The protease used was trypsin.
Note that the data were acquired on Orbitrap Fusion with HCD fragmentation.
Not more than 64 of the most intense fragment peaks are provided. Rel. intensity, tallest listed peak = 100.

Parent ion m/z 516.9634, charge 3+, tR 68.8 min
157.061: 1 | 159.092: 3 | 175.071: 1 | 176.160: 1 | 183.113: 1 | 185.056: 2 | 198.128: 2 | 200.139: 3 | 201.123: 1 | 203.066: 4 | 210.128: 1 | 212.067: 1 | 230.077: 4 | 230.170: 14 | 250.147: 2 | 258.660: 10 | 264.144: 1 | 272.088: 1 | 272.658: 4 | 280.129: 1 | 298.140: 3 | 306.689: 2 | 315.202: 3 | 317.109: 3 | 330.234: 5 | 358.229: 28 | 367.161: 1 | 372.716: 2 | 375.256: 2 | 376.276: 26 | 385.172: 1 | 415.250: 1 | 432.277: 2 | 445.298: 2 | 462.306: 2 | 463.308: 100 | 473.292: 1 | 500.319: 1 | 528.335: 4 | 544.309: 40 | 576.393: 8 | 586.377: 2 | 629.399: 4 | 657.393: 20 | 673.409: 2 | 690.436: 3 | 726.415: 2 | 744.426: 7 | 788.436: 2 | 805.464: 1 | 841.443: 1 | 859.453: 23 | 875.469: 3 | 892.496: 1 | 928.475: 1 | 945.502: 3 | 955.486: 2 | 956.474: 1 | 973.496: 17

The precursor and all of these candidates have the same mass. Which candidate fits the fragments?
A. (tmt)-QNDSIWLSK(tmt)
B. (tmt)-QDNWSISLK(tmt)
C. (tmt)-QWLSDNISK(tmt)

Which one? C, (tmt)-QWLSDNISK(tmt). b and y ion matches: 5 for A, 4 for B and 12 for C.

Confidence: 0.99
Fragment annotation:
m/z 376.276: y_1 +K(tmt)
m/z 463.308: y_2 +S
m/z 576.393: y_3 +I
m/z 690.436: y_4 +N
m/z 805.464: y_5 +D
m/z 892.496: y_6 +S
m/z 358.229: b_1 +(tmt)-Q
m/z 544.309: b_2 +W
m/z 657.393: b_3 +L
m/z 744.426: b_4 +S
m/z 859.453: b_5 +D
m/z 973.496: b_6 +N
m/z 445.298: y_2-H2O
m/z 673.409: y_4-NH3
m/z 788.436: y_5-NH3
m/z 875.469: y_6-NH3
m/z 726.415: b_4-H2O
m/z 841.443: b_5-H2O
m/z 955.486: b_6-H2O
m/z 956.474: b_6-NH3
m/z 330.234: a_1
m/z 629.399: a_3
m/z 945.502: a_6
m/z 175.071: internal SD-CO
m/z 183.113: internal LS-H2O
m/z 185.056: internal SD-H2O
m/z 201.123: internal LS
m/z 203.066: internal SD
m/z 230.077: internal DN
m/z 317.109: internal SDN
m/z 159.092: W immonium
m/z 230.170: whole tag